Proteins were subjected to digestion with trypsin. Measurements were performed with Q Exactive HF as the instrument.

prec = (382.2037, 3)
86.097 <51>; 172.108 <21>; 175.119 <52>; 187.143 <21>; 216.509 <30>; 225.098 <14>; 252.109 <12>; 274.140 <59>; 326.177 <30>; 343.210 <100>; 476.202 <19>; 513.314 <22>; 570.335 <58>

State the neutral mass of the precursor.
Taking the proton mass 1.00728 off the m/z and then multiplying by 3 gives 1143.589 Da.

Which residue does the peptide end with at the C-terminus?
Residue: arginine (R).

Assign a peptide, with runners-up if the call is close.
SHHNVGGLPAR (99%)

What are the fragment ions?
imm. L/I = 86.097; y3^2+ = 172.108; y1 = 175.119; b2 = 225.098; int. HN = 252.109; y3 = 343.210; b4 = 476.202; y5 = 513.314; y6 = 570.335

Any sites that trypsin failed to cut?
It has none.

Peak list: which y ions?
y1, y3, y5 and y6.

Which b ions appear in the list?
b2 and b4.

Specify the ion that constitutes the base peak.
m/z 343.210, ion y3, the last 3 residues (PAR), charge 1+.